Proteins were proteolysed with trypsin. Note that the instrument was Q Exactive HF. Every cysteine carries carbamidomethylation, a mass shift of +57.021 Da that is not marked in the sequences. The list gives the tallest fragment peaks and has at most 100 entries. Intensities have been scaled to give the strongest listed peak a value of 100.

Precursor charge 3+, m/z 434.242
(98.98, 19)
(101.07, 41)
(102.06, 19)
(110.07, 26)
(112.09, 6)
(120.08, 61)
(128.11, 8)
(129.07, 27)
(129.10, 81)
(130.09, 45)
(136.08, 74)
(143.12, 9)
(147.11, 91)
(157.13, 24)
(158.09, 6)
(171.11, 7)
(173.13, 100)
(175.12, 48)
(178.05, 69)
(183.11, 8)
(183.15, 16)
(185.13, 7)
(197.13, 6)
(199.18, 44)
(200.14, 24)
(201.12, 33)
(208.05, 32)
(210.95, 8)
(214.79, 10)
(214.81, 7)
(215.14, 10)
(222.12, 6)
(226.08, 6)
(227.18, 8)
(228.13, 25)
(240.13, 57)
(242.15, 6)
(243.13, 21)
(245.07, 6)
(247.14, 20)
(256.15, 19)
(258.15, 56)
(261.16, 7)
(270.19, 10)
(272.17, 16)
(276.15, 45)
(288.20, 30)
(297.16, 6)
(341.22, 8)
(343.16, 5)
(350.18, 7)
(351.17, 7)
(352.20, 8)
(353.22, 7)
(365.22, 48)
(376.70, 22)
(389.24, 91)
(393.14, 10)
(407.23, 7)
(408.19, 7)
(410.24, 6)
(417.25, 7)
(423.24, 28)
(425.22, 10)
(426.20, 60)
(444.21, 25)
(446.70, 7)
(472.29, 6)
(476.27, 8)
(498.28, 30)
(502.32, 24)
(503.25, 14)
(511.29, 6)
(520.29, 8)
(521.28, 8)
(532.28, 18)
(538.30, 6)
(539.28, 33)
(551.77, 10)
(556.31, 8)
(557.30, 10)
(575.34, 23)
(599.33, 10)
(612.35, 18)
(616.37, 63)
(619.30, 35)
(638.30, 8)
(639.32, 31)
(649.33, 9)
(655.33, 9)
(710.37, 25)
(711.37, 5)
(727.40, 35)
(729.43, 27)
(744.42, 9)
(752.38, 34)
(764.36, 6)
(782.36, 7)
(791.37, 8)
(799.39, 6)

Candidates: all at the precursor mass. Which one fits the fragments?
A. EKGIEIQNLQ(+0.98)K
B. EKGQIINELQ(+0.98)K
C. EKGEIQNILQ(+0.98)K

Option: C; peptide: EKGEIQNILQ(+0.98)K. Matched b and y ion counts: 6 for A, 5 for B and 10 for C.

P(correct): 99%
Fragment matches: 101.07 immonium Q | 102.06 a1 | 129.10 y1-H2O | 130.09 y1-NH3 | 147.11 y1 | 240.13 b2-H2O | 258.15 b2 | 276.15 y2 | 297.16 b3-H2O | 341.22 int(NIL) | 389.24 y3 | 426.20 b4-H2O | 444.21 b4 | 502.32 y4 | 539.28 b5-H2O | 557.30 b5 | 599.33 y5-NH3 | 616.37 y5 | 727.40 y6-NH3 | 744.42 y6 | 782.36 b7-NH3 | 799.39 b7